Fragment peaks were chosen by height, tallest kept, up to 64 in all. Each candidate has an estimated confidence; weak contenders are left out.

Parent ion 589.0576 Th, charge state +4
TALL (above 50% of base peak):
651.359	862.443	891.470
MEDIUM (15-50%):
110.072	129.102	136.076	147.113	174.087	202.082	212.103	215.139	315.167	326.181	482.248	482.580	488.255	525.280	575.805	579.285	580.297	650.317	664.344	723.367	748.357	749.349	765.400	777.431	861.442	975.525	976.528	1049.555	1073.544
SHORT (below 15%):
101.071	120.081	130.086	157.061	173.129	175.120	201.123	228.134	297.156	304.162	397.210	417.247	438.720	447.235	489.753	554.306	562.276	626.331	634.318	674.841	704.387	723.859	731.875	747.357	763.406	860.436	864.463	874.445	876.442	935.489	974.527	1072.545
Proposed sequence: STARFTLNPNTTGVQNPHIER
How sure: 0.99
PTMs: none
Theoretical neutral mass: 2352.1935 Da
Precursor mass error: +3.3 ppm
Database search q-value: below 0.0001
Observed mass: 2352.201 Da
Order taken from the database: S1-T6, P9-N10, G13-V14
Assignments: 101.07 (immonium Q), 110.07 (immonium H), 120.08 (immonium F), 175.12 (y1), 304.16 (y2), 326.18 (y5 2+), 417.25 (y3), 438.72 (y7-NH3 2+), 447.24 (y7 2+), 488.26 (y13 3+), 525.28 (y9 2+), 554.31 (y4), 575.81 (y10 2+), 626.33 (y11 2+), 651.36 (y5), 664.34 (b6), 674.84 (y12-NH3 2+), 723.37 (y13-NH3 2+), 731.88 (y13 2+), 765.40 (y6), 777.43 (b7), 874.45 (b8-NH3), 876.44 (y7-NH3), 891.47 (b8), 974.53 (y8-H2O), 1049.56 (y9)

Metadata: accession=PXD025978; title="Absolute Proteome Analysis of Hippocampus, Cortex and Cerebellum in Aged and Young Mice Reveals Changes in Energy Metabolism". Origin (species): Mus musculus. Sample details: strain: C57BL/10J; extract: SDS lysate, MED FASP LysC and trypsin digest. Proteolysis was carried out with trypsin. Acquisition: HCD on Q Exactive HF.